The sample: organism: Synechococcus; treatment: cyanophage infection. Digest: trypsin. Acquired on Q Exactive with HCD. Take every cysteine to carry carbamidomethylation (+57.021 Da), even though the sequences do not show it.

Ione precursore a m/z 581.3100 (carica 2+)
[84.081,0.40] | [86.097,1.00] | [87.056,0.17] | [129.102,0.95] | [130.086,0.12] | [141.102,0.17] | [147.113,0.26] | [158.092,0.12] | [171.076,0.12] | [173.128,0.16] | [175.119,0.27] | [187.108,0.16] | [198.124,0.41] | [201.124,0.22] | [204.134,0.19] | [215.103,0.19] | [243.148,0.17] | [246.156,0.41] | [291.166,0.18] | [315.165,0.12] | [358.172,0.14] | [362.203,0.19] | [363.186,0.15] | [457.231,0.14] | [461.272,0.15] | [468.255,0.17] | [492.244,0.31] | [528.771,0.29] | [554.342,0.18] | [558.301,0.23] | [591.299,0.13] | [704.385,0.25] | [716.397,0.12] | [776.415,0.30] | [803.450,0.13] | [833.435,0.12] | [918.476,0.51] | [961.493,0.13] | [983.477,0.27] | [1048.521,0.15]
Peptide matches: no confident match
Measured neutral mass: 1160.605 Da